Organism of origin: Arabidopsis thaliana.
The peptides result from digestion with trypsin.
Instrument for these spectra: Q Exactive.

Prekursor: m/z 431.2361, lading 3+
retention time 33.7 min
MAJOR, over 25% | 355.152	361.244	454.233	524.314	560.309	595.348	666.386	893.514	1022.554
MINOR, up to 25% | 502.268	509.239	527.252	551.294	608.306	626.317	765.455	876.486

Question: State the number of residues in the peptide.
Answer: 12 residues.

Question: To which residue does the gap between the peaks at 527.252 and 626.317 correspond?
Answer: Peak-to-peak difference 99.065; matches valine (V), residue mass 99.068.

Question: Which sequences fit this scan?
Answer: ATPEQVAAYTLK
Match probability: 99%
Next best: none found

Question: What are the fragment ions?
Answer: 361.244 -> y3 | 454.233 -> int. PEQV | 509.239 -> b5-18 | 524.314 -> y4 | 527.252 -> b5 | 560.309 -> y10^2 | 595.348 -> y5 | 608.306 -> b6-18 | 626.317 -> b6 | 666.386 -> y6 | 765.455 -> y7 | 876.486 -> y8-17 | 893.514 -> y8 | 1022.554 -> y9

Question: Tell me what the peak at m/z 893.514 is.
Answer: What appears at m/z 893.514 is y8, namely the last 8 residues (QVAAYTLK), charge 1+.